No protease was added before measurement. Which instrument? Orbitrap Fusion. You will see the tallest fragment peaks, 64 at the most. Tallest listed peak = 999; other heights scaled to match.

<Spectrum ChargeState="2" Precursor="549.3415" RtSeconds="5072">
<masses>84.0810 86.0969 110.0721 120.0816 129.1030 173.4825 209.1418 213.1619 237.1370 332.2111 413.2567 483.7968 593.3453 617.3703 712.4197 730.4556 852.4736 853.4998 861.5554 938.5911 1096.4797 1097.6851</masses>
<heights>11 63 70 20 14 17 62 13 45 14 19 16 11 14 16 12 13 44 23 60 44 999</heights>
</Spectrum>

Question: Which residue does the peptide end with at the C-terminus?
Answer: The residue is leucine or isoleucine (L/I).

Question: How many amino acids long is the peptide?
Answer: A total of 9 residues.

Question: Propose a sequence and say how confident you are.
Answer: HVIDKFLLL [99%]

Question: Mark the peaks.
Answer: 84.0810: K-17 immonium | 86.0969: L/I immonium | 110.0721: H immonium | 120.0816: F immonium | 209.1418: a2 | 237.1370: b2 | 332.2111: b3-18 | 483.7968: b8^2 | 593.3453: b5 | 730.4556: y6-18 | 853.4998: b7 | 861.5554: y7 | 1097.6851: p

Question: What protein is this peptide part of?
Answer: N-acylglucosamine 2-epimerase (RENBP, P51606), residues 281 to 289.